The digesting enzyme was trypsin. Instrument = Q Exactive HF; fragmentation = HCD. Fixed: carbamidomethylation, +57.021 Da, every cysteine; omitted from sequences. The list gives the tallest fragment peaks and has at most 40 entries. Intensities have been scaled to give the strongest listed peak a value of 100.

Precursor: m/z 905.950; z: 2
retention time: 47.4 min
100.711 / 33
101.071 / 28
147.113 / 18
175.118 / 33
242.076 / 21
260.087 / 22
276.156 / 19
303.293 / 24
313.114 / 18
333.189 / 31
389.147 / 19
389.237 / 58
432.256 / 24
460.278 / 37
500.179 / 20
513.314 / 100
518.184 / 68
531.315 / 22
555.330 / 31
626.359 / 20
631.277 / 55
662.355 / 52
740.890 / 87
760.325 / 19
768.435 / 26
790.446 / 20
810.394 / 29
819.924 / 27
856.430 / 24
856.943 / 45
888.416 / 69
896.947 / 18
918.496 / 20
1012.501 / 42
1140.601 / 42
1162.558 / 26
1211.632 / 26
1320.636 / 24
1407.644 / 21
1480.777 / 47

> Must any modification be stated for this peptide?
Yes. Present: deamidation on N11.

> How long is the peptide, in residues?
Length: 19 residues.

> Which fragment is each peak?
175.118 y1, 555.330 y5, 626.359 y6, 768.435 y8, 1012.501 y10, 1140.601 y11, 1211.632 y12, 1480.777 y15, 740.890 y15^2, 819.924 y17^2, 260.087 b3, 242.076 b3-H2O, 313.114 b4-H2O, 896.947 precursor-H2O^2

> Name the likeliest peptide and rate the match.
GDSAPATAKEN[Deamidated]AAAPSPVR, secure, 98%

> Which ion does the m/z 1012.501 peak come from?
The m/z 1012.501 peak is y10, meaning the last 10 residues (ENAAAPSPVR), charge 1+.

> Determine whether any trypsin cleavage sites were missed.
1 missed, following K9.

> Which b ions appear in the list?
b3.